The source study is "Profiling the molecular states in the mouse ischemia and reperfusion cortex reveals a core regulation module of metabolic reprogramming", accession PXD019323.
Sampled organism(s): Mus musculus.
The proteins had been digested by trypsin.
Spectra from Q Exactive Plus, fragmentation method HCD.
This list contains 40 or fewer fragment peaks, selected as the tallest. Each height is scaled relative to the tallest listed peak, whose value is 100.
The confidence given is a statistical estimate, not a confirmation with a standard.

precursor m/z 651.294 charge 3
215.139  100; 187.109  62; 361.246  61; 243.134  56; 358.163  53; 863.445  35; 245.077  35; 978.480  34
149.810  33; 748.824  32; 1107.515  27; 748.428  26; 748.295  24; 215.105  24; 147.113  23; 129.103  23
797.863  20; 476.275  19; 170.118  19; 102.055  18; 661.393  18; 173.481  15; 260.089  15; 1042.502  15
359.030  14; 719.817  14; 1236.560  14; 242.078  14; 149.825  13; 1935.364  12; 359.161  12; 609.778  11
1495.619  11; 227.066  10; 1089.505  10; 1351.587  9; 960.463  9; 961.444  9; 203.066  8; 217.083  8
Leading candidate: IEDVGSDEEDDSGKDK(+86.04)K [0.90]
Molecular formula: C78H126N20O38 | Calculated mass: 1950.8542 Da | Cleavages seen: 14 of 16 | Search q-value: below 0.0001 | Protein's organism: Mus musculus
Ions assigned: 102.055 E immonium; 129.103 y1-H2O; 147.113 y1; 187.109 DV-CO internal; 203.066 SD internal; 215.105 DV internal; 215.139 a2; 217.083 ED-CO internal; 227.066 ED-H2O internal; 242.078 GSD-H2O internal; 243.134 b2; 245.077 ED internal; 260.089 GSD internal; 358.163 b3; 361.246 y2; 476.275 y3; 609.778 y10-H2O(2+); 661.393 y5; 719.817 y12(2+); 748.428 y6; 797.863 y14(2+); 863.445 y7; 960.463 y8-H2O; 961.444 y8-NH3; 978.480 y8; 1089.505 y9-H2O; 1107.515 y9; 1236.560 y10; 1351.587 y11; 1495.619 y13